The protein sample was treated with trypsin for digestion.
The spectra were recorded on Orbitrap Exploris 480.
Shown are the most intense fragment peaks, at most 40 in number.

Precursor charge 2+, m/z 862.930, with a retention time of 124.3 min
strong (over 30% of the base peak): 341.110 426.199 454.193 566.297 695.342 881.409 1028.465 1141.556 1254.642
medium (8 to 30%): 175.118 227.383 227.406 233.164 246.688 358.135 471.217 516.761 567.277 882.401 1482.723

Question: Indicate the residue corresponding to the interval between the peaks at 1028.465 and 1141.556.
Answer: A gap of 113.091 fits leucine or isoleucine (L/I), residue mass 113.084.

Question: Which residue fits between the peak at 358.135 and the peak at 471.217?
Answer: Observed 113.082, residue mass 113.084, matched to leucine or isoleucine (L/I).

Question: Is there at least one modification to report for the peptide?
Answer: No, there is none to report.

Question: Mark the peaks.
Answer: 175.118 (y1), 566.297 (y4), 695.342 (y5), 881.409 (y7), 1028.465 (y8), 1141.556 (y9), 1254.642 (y10), 1482.723 (y12), 358.135 (b3), 471.217 (b4), 341.110 (b3-NH3), 454.193 (b4-NH3), 567.277 (b5-NH3)

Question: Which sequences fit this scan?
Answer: QNDLIIFADEIYDR, confident, 99%

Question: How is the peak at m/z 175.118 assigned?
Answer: The peak at m/z 175.118 is y1: the last residue (R), charge 1+.

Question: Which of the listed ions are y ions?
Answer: y1, y4, y5, y7, y8, y9, y10 and y12.

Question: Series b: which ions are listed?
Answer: b3 and b4.

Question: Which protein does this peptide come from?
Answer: alanine transaminase (SPD_1791, A0A0H2ZPC0), residues 199 to 212.